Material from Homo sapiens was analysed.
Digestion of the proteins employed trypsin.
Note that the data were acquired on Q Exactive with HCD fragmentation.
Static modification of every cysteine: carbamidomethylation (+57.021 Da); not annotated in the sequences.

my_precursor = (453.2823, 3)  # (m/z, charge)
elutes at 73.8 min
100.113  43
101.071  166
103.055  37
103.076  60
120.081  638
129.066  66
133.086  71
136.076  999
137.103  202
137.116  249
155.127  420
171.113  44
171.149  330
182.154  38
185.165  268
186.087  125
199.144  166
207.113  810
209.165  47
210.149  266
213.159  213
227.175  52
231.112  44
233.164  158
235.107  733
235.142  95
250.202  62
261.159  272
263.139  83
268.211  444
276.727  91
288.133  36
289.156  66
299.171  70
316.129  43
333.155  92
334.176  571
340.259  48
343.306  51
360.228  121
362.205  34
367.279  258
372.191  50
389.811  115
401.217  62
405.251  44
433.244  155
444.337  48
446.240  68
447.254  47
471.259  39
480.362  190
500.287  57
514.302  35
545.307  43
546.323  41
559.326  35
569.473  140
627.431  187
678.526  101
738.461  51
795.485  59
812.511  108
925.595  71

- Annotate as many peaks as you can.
  155.13 = y1 +K(+8); 268.21 = y2 +L; 367.28 = y3 +V; 480.36 = y4 +L; 627.43 = y5 +F; 812.51 = y7 +GQ; 925.60 = y8 +L; 235.11 = b2 +AY; 334.18 = b3 +V; 433.24 = b4 +V; 546.32 = b5 +L; 137.12 = y1-H2O; 250.20 = y2-H2O; 738.46 = y6-NH3; 795.49 = y7-NH3; 207.11 = a2; 405.25 = a4; 171.11 = internal LG; 171.15 = internal VV-CO; 185.17 = internal VL-CO; 186.09 = internal GQ; 199.14 = internal VV; 213.16 = internal VL; 233.16 = internal FL-CO; 235.14 = internal YV-CO; 261.16 = internal FL; 263.14 = internal YV; 299.17 = internal LGQ; 333.16 = internal GQF; 360.23 = internal FLV; 362.21 = internal YVV; 446.24 = internal LGQF; 101.07 = immonium Q; 120.08 = immonium F; 136.08 = immonium Y

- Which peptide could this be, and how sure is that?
  #1 AYVVLGQFLVLK(+8) (99%)

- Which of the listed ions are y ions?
  y1, y2, y3, y4, y5, y7 and y8.

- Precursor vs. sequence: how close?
  m/z calculated: 453.2826. Resulting error: -0.7 ppm.